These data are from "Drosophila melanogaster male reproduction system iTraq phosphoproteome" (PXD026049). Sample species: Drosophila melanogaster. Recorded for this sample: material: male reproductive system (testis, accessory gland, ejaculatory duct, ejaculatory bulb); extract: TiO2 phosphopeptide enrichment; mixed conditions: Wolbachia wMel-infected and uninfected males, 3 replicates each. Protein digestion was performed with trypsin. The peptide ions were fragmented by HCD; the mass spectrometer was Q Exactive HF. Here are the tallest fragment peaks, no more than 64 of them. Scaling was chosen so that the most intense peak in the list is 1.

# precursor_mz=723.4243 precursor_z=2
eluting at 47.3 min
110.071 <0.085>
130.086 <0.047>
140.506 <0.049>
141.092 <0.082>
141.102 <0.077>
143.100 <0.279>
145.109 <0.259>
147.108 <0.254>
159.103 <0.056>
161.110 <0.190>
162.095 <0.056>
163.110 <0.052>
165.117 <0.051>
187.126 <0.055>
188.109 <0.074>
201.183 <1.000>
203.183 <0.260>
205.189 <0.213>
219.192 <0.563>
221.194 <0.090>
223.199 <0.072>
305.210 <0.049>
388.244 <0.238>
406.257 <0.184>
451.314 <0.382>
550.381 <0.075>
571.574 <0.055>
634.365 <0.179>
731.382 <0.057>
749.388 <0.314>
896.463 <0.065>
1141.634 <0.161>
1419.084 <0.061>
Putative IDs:
#1 [iTRAQ8plex]-TLDDFVK[iTRAQ8plex]	confident
Modifications: an iTRAQ 8-plex tag on the N-terminus and an iTRAQ 8-plex tag on K7
Error: -3.2 ppm
Share of listed intensity explained: 23%
Cleavages seen: 5 of 6
Source protein: Protein disulfide-isomerase (Pdi, P54399)
Position in protein: 461-467
Species: Drosophila melanogaster
Labelled peaks:
110.071 <0.085> <n/a>
130.086 <0.047> <n/a>
140.506 <0.049> <n/a>
141.092 <0.082> <n/a>
141.102 <0.077> <n/a>
143.100 <0.279> <n/a>
145.109 <0.259> <n/a>
147.108 <0.254> <n/a>
159.103 <0.056> <n/a>
161.110 <0.190> <n/a>
162.095 <0.056> <n/a>
163.110 <0.052> <n/a>
165.117 <0.051> <n/a>
187.126 <0.055> <n/a>
188.109 <0.074> <n/a>
201.183 <1.000> <n/a>
203.183 <0.260> <n/a>
205.189 <0.213> <n/a>
219.192 <0.563> <n/a>
221.194 <0.090> <n/a>
223.199 <0.072> <n/a>
305.210 <0.049> <cleaved tag>
388.244 <0.238> <n/a>
406.257 <0.184> <b1>
451.314 <0.382> <y1>
550.381 <0.075> <y2>
571.574 <0.055> <n/a>
634.365 <0.179> <b3>
731.382 <0.057> <b4-H2O>
749.388 <0.314> <b4>
896.463 <0.065> <b5>
1141.634 <0.161> <n/a>
1419.084 <0.061> <n/a>